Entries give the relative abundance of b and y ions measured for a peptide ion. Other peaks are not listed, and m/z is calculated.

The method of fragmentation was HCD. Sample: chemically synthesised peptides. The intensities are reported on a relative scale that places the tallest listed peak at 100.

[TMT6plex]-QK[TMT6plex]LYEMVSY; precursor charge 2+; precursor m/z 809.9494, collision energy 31
182.081  3 = y1 | 269.113  7 = y2 | 358.229  3 = b1 | 496.321  9 = b4(2+) | 560.842  66 = b5(2+) | 626.362  100 = b6(2+) | 675.896  78 = b7(2+) | 715.487  3 = b2
719.412  37 = b8(2+) | 828.571  3 = b3 | 991.634  3 = b4 | 1120.677  8 = b5 | 1251.717  7 = b6 | 1261.670  3 = y8 | 1350.786  2 = b7

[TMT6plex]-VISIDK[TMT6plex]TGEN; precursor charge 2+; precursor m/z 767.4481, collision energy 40
133.061  5 = y1 | 329.239  100 = b1 | 442.323  45 = b2 | 529.355  42 = b3 | 557.865  9 = b6(2+) | 608.389  5 = b7(2+) | 636.900  6 = b8(2+) | 642.439  11 = b4
701.421  12 = b9(2+) | 757.466  52 = b5 | 777.430  33 = y5 | 892.457  13 = y6 | 1005.541  4 = y7 | 1092.573  13 = y8 | 1205.657  10 = y9

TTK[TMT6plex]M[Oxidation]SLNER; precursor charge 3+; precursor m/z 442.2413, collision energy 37
175.119  41 = y1 | 203.103  13 = b2 | 280.684  1 = b3(2+) | 304.162  14 = y2 | 418.204  66 = y3 | 531.289  65 = y4 | 560.361  30 = b3 | 561.811  18 = y7(2+)
618.321  100 = y5 | 765.356  11 = y6

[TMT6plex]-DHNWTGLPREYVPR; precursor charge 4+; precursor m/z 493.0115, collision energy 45
175.119  30 = y1 | 241.632  17 = b2(2+) | 272.172  24 = y2 | 298.653  14 = b3(2+) | 345.197  100 = b1 | 371.240  5 = y3 | 458.754  12 = y7(2+) | 482.256  46 = b2
515.296  3 = y8(2+) | 534.303  16 = y4 | 543.806  16 = y9(2+) | 594.330  15 = y10(2+) | 596.299  16 = b3 | 663.346  17 = y5 | 687.370  2 = y11(2+) | 744.391  1 = y12(2+)
916.500  5 = y7

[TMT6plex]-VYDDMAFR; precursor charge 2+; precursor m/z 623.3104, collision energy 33
175.119  45 = y1 | 322.187  5 = y2 | 329.239  37 = b1 | 393.224  4 = y3 | 492.302  6 = b2 | 524.265  94 = y4 | 607.329  42 = b3 | 639.292  52 = y5
722.356  100 = b4 | 754.319  8 = y6 | 853.396  34 = b5 | 917.382  37 = y7 | 924.433  51 = b6 | 1071.502  18 = b7

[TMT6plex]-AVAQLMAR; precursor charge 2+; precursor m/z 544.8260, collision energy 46
175.119  100 = y1 | 246.156  15 = y2 | 301.207  47 = b1 | 345.192  4 = y6(2+) | 377.197  3 = y3 | 400.276  44 = b2 | 471.313  34 = b3 | 490.281  4 = y4
599.371  49 = b4 | 618.339  3 = y5 | 689.376  7 = y6 | 712.456  9 = b5 | 788.445  5 = y7 | 843.496  2 = b6